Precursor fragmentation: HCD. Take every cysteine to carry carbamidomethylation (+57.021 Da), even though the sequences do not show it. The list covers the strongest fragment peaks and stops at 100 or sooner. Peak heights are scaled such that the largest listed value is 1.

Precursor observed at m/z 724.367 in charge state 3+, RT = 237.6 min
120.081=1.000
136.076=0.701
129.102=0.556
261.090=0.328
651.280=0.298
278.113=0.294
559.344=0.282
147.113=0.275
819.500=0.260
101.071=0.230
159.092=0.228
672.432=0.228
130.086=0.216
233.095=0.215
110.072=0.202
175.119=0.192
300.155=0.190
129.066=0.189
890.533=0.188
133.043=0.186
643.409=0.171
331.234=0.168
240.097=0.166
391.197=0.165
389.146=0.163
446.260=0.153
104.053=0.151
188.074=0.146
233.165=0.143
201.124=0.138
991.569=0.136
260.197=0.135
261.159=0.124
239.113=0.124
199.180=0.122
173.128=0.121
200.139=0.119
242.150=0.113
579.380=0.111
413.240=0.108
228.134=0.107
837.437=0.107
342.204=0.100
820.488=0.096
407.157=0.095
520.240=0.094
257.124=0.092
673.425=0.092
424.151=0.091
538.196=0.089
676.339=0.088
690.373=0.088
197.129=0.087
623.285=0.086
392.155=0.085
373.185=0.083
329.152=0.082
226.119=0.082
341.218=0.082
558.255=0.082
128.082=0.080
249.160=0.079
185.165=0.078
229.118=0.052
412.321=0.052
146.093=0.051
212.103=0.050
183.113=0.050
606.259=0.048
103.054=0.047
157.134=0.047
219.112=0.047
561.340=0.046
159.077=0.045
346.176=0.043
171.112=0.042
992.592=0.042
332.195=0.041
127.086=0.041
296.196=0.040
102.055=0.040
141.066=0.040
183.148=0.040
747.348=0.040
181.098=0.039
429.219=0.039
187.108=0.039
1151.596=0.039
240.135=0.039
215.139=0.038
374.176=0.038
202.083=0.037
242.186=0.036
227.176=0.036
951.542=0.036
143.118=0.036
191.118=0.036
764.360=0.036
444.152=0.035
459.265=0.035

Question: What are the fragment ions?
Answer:
147.113 → y1+
260.197 → y2+
331.234 → y3+
446.260 → y4+
559.344 → y5+
672.432 → y6+
819.500 → y7+
890.533 → y8+
261.090 → b2+
424.151 → b3+
538.196 → b4+
651.280 → b5+
764.360 → b6+
129.102 → y1-H2O+
130.086 → y1-NH3+
242.186 → y2-H2O+
233.095 → a2+
623.285 → a5+
300.155 → internal-LDA
332.195 → internal-AFL
341.218 → internal-NLI
342.204 → internal-LLD
389.146 → internal-EYN-H2O
391.197 → internal-YNL
407.157 → internal-EYN
413.240 → internal-LLDA
520.240 → internal-EYNL
101.071 → immonium Q
102.055 → immonium E
104.053 → immonium M
120.081 → immonium F
133.043 → immonium C(cam)
136.076 → immonium Y

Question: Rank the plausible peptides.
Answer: MEYNLIQQCTAFLLDALK
How sure: 0.99

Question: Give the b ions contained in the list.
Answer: b2, b3, b4, b5 and b6.

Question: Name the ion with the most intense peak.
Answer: The ion immonium F gives the peak at m/z 120.081; it corresponds to the immonium ion of phenylalanine.